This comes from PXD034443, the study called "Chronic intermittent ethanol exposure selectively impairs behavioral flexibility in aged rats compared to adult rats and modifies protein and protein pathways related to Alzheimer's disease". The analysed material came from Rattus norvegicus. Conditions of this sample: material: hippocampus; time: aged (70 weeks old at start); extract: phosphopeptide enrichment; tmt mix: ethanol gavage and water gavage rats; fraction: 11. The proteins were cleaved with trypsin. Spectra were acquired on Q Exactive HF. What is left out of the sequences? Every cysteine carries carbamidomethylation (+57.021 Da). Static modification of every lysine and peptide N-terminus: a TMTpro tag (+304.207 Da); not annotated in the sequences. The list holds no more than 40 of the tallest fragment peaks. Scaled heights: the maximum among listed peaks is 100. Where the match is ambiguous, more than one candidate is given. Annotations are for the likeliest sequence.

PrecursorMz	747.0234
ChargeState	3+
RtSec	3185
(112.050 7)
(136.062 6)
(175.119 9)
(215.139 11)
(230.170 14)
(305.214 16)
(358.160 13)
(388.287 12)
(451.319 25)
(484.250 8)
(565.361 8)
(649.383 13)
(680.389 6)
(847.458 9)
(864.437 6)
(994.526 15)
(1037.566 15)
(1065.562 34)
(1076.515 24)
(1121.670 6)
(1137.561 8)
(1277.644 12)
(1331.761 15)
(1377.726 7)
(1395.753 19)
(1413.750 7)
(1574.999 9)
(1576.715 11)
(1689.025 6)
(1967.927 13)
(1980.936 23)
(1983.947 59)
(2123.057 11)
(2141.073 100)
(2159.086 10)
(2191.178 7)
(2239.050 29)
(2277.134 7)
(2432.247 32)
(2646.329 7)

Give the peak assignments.
451.319 = y1 +K; 565.361 = y2 +N; 680.389 = y3 +D; 847.458 = b4; 994.526 = b5 +F; 1065.562 = b6 +A; 1277.644 = b8 +PD; 864.437 = y5-H3PO4; 1076.515 = y7-H3PO4; 1576.715 = b11-H3PO4; 1037.566 = a6; 2239.050 = precursor; 305.214 = cleaved tag

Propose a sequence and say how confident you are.
RQEEFAPDS[+79.9663]DDNK
Match confidence: 99%

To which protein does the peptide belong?
Inverted formin 2 (Inf2, A0ABK0LVR6), residues 1266 to 1278; number of other genes with the same peptide: 1.